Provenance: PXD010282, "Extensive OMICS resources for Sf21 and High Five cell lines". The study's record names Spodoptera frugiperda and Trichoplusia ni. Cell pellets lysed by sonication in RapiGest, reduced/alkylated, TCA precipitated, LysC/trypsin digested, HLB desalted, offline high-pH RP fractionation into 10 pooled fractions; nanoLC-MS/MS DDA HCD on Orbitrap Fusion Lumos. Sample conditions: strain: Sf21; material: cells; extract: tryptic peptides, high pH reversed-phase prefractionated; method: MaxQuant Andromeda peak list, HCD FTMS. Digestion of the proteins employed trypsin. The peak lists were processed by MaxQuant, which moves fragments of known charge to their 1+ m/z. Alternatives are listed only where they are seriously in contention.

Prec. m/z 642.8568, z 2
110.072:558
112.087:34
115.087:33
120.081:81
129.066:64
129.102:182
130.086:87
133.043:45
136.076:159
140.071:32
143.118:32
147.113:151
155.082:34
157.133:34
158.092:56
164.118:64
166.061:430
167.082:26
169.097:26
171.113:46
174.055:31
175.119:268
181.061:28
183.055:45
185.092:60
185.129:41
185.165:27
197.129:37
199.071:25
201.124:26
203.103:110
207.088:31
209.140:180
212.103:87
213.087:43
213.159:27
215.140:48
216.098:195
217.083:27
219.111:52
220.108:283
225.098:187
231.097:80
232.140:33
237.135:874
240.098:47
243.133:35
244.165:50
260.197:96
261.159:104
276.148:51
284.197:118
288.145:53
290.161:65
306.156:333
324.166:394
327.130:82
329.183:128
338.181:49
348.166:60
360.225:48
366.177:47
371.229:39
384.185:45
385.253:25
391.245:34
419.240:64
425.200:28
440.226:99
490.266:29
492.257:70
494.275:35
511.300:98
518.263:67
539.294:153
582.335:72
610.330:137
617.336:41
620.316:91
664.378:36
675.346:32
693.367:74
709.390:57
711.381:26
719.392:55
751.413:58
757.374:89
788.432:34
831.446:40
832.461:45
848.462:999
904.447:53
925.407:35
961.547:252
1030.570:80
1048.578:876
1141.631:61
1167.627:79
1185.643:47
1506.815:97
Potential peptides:
1) VHSLPSGLYVGR [almost certain, 99%]
Modifications: none | Monoisotopic mass: 1283.6986 Da | Share of listed intensity explained: 54% | Neutral mass: 1283.699 Da
Peak assignments: y1 (175.12), y2 (232.14), y4 (494.28), y6 (664.38), y7 (751.41), y8 (848.46), y9 (961.55), y10 (1048.58), y11 (1185.64), b2 (237.14), b3 (324.17), y1-NH3 (158.09), y10-H2O (1030.57), y11-H2O (1167.63), b3-H2O (306.16), b4-H2O (419.24), a2 (209.14), internal-GL-CO (143.12), internal-PS-H2O (167.08), internal-GL (171.11), internal-PS (185.09), internal-SL (201.12), internal-HS-H2O (207.09), internal-HS (225.10), internal-HSL (338.18), internal-PSGLY (518.26), imm H (110.07), imm R-NH3 (112.09), imm Y (136.08)